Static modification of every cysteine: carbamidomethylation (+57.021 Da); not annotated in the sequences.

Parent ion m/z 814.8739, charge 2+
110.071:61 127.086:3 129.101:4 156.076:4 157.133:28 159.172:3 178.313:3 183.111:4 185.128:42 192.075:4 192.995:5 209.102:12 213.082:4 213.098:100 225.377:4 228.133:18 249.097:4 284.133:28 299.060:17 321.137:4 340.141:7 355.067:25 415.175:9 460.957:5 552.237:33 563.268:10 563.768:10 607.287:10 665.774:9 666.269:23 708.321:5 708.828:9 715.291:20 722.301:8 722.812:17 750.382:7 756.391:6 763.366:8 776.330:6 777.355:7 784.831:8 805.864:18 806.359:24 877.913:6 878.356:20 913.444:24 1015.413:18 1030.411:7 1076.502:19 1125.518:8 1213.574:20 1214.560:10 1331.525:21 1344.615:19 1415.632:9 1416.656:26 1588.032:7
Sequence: ALLNNSHYYHMAHG at M+1
Estimated probability: 0.90
Molecular formula: C72H102N22O20S
Calculated monoisotopic mass: 1626.7361 Da
Bonds covered: 9 of 13
Protein: Dihydrolipoyl dehydrogenase, mitochondrial (DLD, P09622)
Organism: Homo sapiens
Neutral mass: 1627.733 Da (M+1 peak)
Stretches of unproven order: A1-L2, N4-S6, H13-G14
Peaks accounted for:
immonium H 110.07
a2 157.13
b2 185.13
int. AH 209.10
y2 213.10
int. LN 228.13
y3 284.13
int. HMA 340.14
y4 415.18
y5 552.24
b10^2 607.29
y11^2 665.77
b12^2 708.32
b12^2 iso1 708.83
y6 715.29
y12^2 722.30
b7 750.38
precursor-17^2 805.86
precursor-17^2 iso1 806.36
y7 878.36
b8 913.44
y8 1015.41
b9 1076.50
b10 1213.57
b11 1344.62
b12 1415.63

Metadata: Species sampled: Homo sapiens. Fragmentation = HCD.